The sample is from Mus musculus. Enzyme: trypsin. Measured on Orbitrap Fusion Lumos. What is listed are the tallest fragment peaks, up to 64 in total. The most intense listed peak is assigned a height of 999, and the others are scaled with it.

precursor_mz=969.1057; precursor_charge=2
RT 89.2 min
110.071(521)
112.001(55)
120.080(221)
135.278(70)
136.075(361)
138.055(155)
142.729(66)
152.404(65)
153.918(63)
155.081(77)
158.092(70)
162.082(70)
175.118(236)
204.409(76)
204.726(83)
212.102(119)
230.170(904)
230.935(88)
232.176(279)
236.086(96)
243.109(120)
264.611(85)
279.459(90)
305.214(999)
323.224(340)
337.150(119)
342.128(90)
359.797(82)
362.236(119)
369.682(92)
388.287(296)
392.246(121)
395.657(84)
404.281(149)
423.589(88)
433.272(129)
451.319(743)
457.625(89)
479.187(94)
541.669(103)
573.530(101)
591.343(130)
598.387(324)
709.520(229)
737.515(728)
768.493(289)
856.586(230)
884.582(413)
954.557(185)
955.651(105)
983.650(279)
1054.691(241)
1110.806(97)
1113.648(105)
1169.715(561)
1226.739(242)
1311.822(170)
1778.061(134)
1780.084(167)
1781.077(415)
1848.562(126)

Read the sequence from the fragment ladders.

Precursor (2+) at m/z 969.1057: neutral mass 1936.197 Da.

The y series is read from the C-terminus and starts from water plus a proton (19.018):
y1 451.319: +432.301 = K(+304.21)
y2 598.387: +147.068 = F
y4 768.493: +170.106 = a mass that would fit A + V, or G + L/I
y(n) 954.557: +186.064 = a mass that would fit W, or A + D, or E + G
From the last y ion to the whole peptide (MH+): 982.65 = residues left unassigned

b ions: N-terminus first, starting mass one proton (1.007):
b1 737.515: +736.508 = K(+304.21) with the terminal +304.21
b2 884.582: +147.067 = F
b3 983.650: +99.068 = V
b4 1054.691: +71.041 = A
b5 1169.715: +115.024 = D
b6 1226.739: +57.024 = G
From the last b ion to the whole peptide (MH+ - H2O): 692.45 = residues left unassigned

Joining the ladders at b 1226.739 and y 598.387: 113.09 = L/I

The assignment is [TMTpro]-K[TMTpro]FVADGIFK[TMTpro], and calculation gives its mass as 1936.197 Da. These steps cannot tell L from I.

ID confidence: 99%
Assigned peaks: 305.214 (intact tag); 451.319 (y1+); 737.515 (b1+); 1169.715 (b5+); 884.582 (b2+); 598.387 (y2+); 768.493 (y4+); 983.650 (b3+); 1226.739 (b6+); 1054.691 (b4+); 856.586 (a2+); 709.520 (a1+); 120.080 (Imm-F); 954.557 (y6+); 955.651 (a3+)